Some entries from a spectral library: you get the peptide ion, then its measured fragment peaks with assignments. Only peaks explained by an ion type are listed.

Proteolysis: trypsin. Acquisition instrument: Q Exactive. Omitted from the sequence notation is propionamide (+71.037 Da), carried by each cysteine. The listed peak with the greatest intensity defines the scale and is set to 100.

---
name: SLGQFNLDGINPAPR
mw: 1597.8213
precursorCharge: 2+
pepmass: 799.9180
peakList:
  120.08: 16  # immonium F
  173.13: 75  # a2
  175.12: 12  # y1
  186.09: 33  # internal-GQ
  201.12: 59  # b2
  255.14: 13  # y2-NH3
  258.14: 10  # b3
  262.12: 9  # internal-FN
  272.17: 41  # y2
  299.17: 7  # internal-LGQ
  333.15: 8  # internal-GQF
  343.21: 7  # y3
  386.20: 15  # b4
  440.26: 79  # y4
  515.26: 8  # b5-H2O
  533.27: 8  # b5
  537.28: 7  # y5-NH3
  554.30: 67  # y5
  630.28: 10  # b6-NH3
  667.39: 8  # y6
  724.41: 100  # y7
  760.39: 7  # b7
  839.43: 97  # y8
  952.52: 47  # y9
  1049.53: 7  # y10-NH3
  1066.56: 78  # y10
  1196.60: 8  # y11-NH3
  1213.63: 62  # y11
  1398.71: 10  # y13
  1399.72: 11  # y13 isotope
Estimated confidence: 99%